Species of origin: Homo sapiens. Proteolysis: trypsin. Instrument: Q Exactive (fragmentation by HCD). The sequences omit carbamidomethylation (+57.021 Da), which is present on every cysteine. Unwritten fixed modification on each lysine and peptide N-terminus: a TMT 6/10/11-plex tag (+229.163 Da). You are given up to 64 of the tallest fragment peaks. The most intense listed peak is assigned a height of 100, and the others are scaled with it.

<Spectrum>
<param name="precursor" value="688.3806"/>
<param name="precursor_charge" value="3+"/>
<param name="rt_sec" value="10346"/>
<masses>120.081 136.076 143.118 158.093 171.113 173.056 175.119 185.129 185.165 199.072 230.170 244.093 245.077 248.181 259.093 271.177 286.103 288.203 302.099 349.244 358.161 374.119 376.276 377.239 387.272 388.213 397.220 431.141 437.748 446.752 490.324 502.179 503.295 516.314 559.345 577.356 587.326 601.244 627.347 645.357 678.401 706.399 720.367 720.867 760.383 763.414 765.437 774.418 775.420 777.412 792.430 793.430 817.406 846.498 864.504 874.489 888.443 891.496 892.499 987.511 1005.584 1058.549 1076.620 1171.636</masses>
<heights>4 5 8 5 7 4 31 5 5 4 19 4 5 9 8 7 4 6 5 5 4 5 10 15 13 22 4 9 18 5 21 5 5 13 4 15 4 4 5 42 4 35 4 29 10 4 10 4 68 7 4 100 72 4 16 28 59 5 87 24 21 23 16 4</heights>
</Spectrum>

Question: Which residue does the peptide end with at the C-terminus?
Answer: The residue is arginine (R).

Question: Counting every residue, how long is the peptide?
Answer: Length: 17 residues.

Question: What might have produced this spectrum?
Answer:
  FLSESVLAVAGDEEVIR - 0.99

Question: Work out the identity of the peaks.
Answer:
  120.08 imm F
  143.12 AV-CO internal
  158.09 y1-NH3
  171.11 AV internal
  173.06 GD internal
  175.12 y1
  185.13 LA internal
  230.17 tag ion
  244.09 AGD internal
  245.08 DE internal
  259.09 EE internal
  271.18 y2-NH3
  288.20 y2
  302.10 GDE internal
  349.24 a1
  358.16 EEV internal
  374.12 DEE internal
  377.24 b1
  387.27 y3
  431.14 GDEE internal
  490.32 b2
  516.31 y4
  559.35 b3-H2O
  577.36 b3
  627.35 y5-H2O
  645.36 y5
  678.40 a4
  706.40 b4
  760.38 y6
  765.44 a5
  775.42 b5-H2O
  793.43 b5
  817.41 y7
  864.50 a6
  874.49 b6-H2O
  888.44 y8
  892.50 b6
  987.51 y9
  1005.58 b7
  1058.55 y10
  1076.62 b8
  1171.64 y11

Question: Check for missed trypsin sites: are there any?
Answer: Missed cleavages: none.

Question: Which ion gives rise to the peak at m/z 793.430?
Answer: m/z 793.430, ion b5, the first 5 residues (FLSES), charge 1+.

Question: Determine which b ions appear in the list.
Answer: b1, b2, b3, b4, b5, b6, b7 and b8.

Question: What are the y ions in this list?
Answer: y1, y2, y3, y4, y5, y6, y7, y8, y9, y10 and y11.